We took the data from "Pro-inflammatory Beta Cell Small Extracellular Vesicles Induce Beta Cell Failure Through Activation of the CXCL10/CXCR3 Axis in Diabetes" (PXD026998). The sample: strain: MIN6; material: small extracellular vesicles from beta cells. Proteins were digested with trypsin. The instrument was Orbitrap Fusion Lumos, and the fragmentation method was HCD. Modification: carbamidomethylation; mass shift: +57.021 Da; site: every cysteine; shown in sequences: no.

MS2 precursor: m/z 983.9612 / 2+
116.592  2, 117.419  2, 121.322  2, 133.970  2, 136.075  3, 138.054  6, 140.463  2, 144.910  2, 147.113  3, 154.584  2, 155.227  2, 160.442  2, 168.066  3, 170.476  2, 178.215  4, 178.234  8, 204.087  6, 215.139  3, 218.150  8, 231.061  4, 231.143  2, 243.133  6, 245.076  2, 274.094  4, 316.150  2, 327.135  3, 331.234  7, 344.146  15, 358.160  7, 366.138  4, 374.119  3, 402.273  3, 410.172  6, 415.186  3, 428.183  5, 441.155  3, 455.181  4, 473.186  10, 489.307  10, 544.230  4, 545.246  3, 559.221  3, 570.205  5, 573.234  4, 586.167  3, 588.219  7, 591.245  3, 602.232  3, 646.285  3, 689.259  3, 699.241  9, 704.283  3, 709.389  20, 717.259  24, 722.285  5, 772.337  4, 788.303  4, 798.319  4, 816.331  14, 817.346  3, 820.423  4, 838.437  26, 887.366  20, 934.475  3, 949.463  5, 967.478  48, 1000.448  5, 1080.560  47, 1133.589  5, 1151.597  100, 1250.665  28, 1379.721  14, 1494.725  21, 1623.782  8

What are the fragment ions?
y(1) +K	147.113
y(2) +A	218.150
y(3) +L	331.234
y(4) +A	402.273
y(5) +S	489.307
y(7) +GY	709.389
y(8) +E	838.437
y(9) +E	967.478
y(10) +L	1080.560
y(11) +A	1151.597
y(12) +V	1250.665
y(13) +E	1379.721
y(14) +D	1494.725
y(15) +E	1623.782
b(2) +DD	231.061
b(3) +L	344.146
b(4) +E	473.186
b(5) +D	588.219
b(6) +E	717.259
b(7) +V	816.331
b(8) +A	887.366
b(9) +L	1000.448
y(8)-H2O	820.423
y(9)-H2O	949.463
y(11)-H2O	1133.589
b(4)-H2O	455.181
b(5)-H2O	570.205
b(6)-H2O	699.241
b(7)-H2O	798.319
a(3)	316.150
a(6)	689.259
int(LE-CO)	215.139
int(LE)	243.133
int(ED)	245.076
int(DLE)	358.160
int(EDE)	374.119
int(DEVA)	415.186
Imm-Y	136.075

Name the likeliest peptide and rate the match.
DDLEDEVALEEGYSALAK
Confidence: very high